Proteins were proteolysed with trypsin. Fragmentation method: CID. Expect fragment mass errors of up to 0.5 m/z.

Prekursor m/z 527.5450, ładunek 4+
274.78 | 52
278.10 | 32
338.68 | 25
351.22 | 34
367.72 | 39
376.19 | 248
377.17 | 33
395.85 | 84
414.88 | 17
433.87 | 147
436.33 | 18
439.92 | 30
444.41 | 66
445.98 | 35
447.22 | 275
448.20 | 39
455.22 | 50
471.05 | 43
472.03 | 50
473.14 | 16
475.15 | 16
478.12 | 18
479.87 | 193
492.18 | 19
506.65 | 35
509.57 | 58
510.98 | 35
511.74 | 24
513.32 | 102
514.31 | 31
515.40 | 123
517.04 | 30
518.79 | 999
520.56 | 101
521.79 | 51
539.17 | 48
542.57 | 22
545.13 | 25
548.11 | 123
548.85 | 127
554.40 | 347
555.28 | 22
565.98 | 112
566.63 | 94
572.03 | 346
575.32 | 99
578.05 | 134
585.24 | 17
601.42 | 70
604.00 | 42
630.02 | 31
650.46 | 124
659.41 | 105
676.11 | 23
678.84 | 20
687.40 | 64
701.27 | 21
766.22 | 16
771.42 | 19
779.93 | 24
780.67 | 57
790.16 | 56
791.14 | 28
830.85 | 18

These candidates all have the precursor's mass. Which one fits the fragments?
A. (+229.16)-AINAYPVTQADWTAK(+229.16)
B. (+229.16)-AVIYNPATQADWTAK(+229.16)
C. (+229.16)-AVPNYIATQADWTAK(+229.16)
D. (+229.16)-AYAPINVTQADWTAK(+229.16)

The answer is (+229.16)-AVIYNPATQADWTAK(+229.16), option B. The number of matched b and y ions is 7 for A, 10 for B, 6 for C and 6 for D.

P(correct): 99%
Ion assignments:
- 447.22: y2
- 376.19: y1
- 479.87: b7^2
- 650.46: y10-H2O^2
- 548.11: y3
- 659.41: y10^2
- 513.32: b3
- 575.32: y8^2
- 395.85: b5^2
- 448.20: y2 iso1
- 377.17: y1 iso1
- 514.31: b3 iso1